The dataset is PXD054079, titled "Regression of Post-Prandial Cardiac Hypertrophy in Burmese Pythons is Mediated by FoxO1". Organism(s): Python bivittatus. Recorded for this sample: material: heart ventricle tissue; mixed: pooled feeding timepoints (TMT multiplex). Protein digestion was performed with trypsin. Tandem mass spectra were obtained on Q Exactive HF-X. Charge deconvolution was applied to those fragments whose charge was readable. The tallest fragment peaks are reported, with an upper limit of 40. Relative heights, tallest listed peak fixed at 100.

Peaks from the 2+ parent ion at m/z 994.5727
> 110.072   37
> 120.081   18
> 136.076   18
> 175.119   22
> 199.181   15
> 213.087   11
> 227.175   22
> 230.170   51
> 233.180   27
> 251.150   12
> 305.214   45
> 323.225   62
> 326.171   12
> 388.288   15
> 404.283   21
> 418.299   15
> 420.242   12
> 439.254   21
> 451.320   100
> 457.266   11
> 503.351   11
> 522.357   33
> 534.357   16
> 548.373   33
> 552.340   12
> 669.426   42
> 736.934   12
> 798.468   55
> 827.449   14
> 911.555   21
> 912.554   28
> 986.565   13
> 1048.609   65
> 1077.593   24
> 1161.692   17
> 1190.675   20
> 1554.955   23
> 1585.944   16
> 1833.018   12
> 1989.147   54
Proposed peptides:
#1 LLETIEQLHLEFAK[+304.2071] (confident, 99%)
Elemental formula: C86[13C]7H151N19[15N]2O26 | Calculated monoisotopic mass: 1987.1315 Da | Error: -0.3 ppm | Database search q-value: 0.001 | From protein: Alpha-actinin-2 (LOC103049266, A0A9F2WJN7) | Residues: 438-451 | Organism: Python bivittatus | Measured neutral mass: 1987.131 Da
Assignments: 110.07 is Imm-H, 120.08 is Imm-F, 199.18 is a2, 227.18 is b2, 251.15 is internal-LH, 305.21 is cleaved tag, 439.25 is b4-H2O, 451.32 is y1, 457.27 is b4, 522.36 is y2, 552.34 is b5-H2O, 669.43 is y3, 798.47 is y4, 827.45 is b7, 911.56 is y5, 1048.61 is y6, 1077.59 is b9, 1161.69 is y7, 1190.68 is b10